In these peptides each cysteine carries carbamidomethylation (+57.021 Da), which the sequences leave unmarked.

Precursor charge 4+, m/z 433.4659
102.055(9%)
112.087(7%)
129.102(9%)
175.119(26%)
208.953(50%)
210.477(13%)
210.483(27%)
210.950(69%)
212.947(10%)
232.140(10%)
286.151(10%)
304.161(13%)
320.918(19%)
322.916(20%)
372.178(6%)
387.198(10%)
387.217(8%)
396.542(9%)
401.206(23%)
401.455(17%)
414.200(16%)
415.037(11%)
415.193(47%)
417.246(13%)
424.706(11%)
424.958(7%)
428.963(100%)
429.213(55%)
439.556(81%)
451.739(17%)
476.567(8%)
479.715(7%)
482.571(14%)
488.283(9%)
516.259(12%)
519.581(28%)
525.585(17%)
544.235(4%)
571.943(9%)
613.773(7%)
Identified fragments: y(1) 175.119, y(2) 304.161, y(3) 417.246, y(4) 488.283, y(6)²⁺ 387.217, y(7)²⁺ 451.739, y(8)²⁺ 516.259, y(9)³⁺ 396.542, y(10)³⁺ 439.556, y(11)³⁺ 482.571, y(12)⁴⁺ 401.206, b(2) 286.151, b(3) 415.193, b(4) 544.235, b(7)²⁺ 479.715, b(8)³⁺ 372.178, b(11)³⁺ 476.567, b(12)³⁺ 519.581, b(9)-NH3²⁺ 613.773, a(1) 102.055, a(3) 387.198, parent-H2O⁴⁺ 428.963, parent-NH3⁴⁺ 429.213, immonium R-NH3 112.087, y(12)⁴⁺+i 401.455
ID: EREEREEREALER, 99%
Chemical formula: C68H115N25O28
Bonds covered: 12 of 12
Protein match: UBX domain-containing protein 1 (UBXN1, Q04323)
Protein's organism: Homo sapiens
Measured neutral mass: 1729.834 Da
Residues the ladder does not order: none

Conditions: The sample was prepared from Homo sapiens. Recorded for this sample: strain: U2OS; material: cells; method: Q Exactive HF; fraction: F0. Digestion enzyme: trypsin. Peptides were fragmented with HCD.